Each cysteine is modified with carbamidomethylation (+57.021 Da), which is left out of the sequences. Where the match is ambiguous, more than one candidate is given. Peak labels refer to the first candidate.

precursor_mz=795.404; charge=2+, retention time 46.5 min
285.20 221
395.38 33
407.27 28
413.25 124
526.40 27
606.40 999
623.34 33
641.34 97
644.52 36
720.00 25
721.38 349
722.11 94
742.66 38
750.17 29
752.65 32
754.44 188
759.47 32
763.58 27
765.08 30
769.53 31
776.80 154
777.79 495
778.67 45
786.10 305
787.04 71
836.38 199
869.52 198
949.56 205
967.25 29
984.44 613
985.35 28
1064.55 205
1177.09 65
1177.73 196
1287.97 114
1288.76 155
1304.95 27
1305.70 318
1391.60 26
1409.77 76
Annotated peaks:
- 606.40: y5
- 721.38: y6 +D
- 836.38: y7 +D
- 949.56: y8 +I
- 1064.55: y9 +D
- 1177.73: y10 +L
- 1305.70: y11 +Q
- 722.11: y12²⁺ +H
- 285.20: b2 +FH
- 413.25: b3 +Q
- 526.40: b4 +L
- 641.34: b5 +D
- 754.44: b6 +I
- 869.52: b7 +D
- 984.44: b8 +D
- 1409.77: b12
- 1288.76: y11-NH3
- 644.52: y11-H2O²⁺
- 623.34: b5-H2O
- 1391.60: b12-H2O
- 786.10: precursor-H2O²⁺
- 985.35: b8 M+1
Putative peptide: FHQLDIDDPQSIR[Label:13C(6)], near certain, 99%
Chemical formula: C63[13C]6H106N20O23 | Monoisotopic mass: 1588.7941 Da | Matched intensity: 78% | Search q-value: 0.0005 | Residues the ladder does not order: P9-I12

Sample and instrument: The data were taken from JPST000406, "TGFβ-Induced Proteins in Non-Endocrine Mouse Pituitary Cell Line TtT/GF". This one is from Mus musculus. The study asks which proteins are induced by TGFβ in the mouse pituitary cell line TtT/GF, which has folliculostellate and pericyte-like properties. SILAC was used: vehicle-treated cells in light medium were mixed with heavy-labelled cells treated with TGFβ or with the TGFβ receptor I inhibitor SB431542, in three experiments, with fractionated samples measured twice. Experimental condition: strain: TtT/GF; material: cultured cells; silac mix: vehicle (light) and SB431542 TGFβ receptor I inhibitor (heavy); fraction: fraction 4. The protease used was trypsin. Instrument used: LTQ Orbitrap. Fragment m/z values are accurate only to about 0.5.